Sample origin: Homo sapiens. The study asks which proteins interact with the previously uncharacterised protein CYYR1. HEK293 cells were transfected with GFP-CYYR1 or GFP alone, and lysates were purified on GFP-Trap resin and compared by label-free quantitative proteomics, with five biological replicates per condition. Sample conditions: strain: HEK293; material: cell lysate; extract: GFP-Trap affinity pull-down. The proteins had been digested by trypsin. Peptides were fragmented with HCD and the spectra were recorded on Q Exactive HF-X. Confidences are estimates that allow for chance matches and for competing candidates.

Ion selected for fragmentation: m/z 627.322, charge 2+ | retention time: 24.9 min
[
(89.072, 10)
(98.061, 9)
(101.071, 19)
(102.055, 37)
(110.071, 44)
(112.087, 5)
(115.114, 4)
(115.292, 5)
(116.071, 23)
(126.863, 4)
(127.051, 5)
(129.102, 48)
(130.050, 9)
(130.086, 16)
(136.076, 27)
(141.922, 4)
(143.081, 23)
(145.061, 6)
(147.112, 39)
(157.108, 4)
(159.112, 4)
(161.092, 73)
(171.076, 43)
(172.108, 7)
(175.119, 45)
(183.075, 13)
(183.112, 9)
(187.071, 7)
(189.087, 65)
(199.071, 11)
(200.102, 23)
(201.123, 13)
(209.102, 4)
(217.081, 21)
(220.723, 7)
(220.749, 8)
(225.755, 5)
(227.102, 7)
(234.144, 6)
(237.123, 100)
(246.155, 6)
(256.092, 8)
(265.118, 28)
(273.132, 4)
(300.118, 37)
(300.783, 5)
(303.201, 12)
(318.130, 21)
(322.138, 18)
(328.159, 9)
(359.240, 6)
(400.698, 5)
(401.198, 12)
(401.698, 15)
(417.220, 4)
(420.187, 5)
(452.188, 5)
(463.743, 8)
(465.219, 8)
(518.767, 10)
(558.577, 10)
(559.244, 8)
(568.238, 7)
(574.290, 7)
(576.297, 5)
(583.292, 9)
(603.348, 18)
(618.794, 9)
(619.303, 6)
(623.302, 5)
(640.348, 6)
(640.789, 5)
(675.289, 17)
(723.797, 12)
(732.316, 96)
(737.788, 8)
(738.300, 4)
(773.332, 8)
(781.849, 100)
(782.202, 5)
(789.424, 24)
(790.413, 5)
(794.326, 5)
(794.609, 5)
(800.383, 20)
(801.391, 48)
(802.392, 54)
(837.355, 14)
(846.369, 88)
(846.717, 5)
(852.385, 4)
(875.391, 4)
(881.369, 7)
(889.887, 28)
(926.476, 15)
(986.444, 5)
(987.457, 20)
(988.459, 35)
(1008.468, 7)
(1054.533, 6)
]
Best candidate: AQQHWGSGVGVK (0.99)
Modified residues: none
Elemental formula: C55H84N18O16
Calculated mass: 1252.6313 Da
Bonds covered: 8 of 11
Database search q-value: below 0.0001
Source protein: DNA polymerase delta subunit 2 (POLD2, P49005)
Species: Homo sapiens
Order not fixed by the main ion series: A1-Q2, G6-G8
Peak labels: 147.112 is y(1)+ +K | 303.201 is y(3)+ +GV | 603.348 is y(7)+ | 789.424 is y(8)+ +W | 926.476 is y(9)+ +H | 463.743 is y(9)++ | 1054.533 is y(10)+ +Q | 200.102 is b(2)+ +AQ | 328.159 is b(3)+ +Q | 465.219 is b(4)+ +H | 852.385 is b(8)+ | 1008.468 is b(10)+ +VG | 129.102 is y(1)-H2O+ | 130.086 is y(1)-NH3+ | 518.767 is y(10)-H2O++ | 583.292 is y(11)-NH3++ | 183.075 is b(2)-NH3+ | 172.108 is a(2)+ | 101.071 is immonium Q | 110.071 is immonium H
Likely co-fragmented peptide: TYGEPESAGPSR (2+, m/z 625.79): 175.119 is y(1)+ | 265.118 is b(2)+ | 322.138 is b(3)+ | 574.290 is y(6)+ | 800.383 is y(8)+ | 986.444 is y(10)+